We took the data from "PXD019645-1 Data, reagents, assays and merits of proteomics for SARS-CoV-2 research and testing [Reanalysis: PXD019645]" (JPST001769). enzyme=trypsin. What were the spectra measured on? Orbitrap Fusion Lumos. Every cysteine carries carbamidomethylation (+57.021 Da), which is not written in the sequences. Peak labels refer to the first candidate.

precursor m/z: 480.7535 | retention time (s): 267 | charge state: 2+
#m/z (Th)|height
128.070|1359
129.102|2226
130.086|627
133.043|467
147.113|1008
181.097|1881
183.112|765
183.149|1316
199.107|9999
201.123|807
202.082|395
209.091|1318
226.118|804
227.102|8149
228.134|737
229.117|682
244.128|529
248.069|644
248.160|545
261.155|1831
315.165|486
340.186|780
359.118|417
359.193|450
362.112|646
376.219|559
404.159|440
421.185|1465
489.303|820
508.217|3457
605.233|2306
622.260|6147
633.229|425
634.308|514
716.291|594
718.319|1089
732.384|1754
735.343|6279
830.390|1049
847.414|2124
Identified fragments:
mz,ion
129.10,y1-H2O
130.09,y1-NH3
147.11,y1
201.12,a2
229.12,b2
248.16,y2
315.17,a3
359.19,y3-NH3
376.22,y3
489.30,y4
732.38,y6
830.39,y7-NH3
847.41,y7
Ranked matches:
1. LDNEIQTK - very strong, 99%
PTMs: none; Error: +0.1 ppm; Bonds covered: 6 of 7; Measured neutral mass: 959.492 Da; Stretches of unproven order: N3-E4